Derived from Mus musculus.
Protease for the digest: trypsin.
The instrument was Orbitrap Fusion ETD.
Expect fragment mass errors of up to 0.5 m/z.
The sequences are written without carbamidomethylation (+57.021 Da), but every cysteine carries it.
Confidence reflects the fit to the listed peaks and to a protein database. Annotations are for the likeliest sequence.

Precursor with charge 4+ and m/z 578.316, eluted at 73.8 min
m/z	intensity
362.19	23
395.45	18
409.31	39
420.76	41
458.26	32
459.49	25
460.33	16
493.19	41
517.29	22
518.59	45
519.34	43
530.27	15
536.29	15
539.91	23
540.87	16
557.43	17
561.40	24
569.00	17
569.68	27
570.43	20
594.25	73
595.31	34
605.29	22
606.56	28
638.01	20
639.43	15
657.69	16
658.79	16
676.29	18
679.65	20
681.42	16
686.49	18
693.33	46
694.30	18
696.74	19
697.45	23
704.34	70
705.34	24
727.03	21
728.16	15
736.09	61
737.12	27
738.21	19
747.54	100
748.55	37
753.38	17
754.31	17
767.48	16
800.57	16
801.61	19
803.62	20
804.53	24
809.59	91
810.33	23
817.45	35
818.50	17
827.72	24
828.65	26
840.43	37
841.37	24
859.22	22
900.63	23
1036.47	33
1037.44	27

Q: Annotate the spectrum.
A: [(362.19, "y3 +SQK"), (493.19, "y4 +M"), (594.25, "y5 +T"), (693.33, "y6 +V"), (840.43, "y7 +F"), (420.76, "y7++"), (1036.47, "y9 +PV"), (639.43, "y11++ +QI"), (696.74, "y12++ +D"), (747.54, "y13++ +T"), (605.29, "b5"), (704.34, "b6 +V"), (817.45, "b7 +I"), (409.31, "b7++"), (517.29, "b9++ +TD"), (638.01, "b11++ +QI"), (686.49, "b12++ +P"), (736.09, "b13++ +V"), (809.59, "b14++ +F"), (859.22, "b15++ +V"), (727.03, "b13-H2O++"), (595.31, "y5 isotope"), (694.30, "y6 isotope"), (705.34, "b6 isotope"), (818.50, "b7 isotope"), (841.37, "y7 isotope"), (1037.44, "y9 isotope")]

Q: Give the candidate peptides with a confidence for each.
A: VKDVYVITDQIPVFVTMSQK (confidence 0.99)

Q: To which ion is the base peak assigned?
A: Ion y13++ is the peak at m/z 747.54: the last 13 residues (TDQIPVFVTMSQK), charge 2+.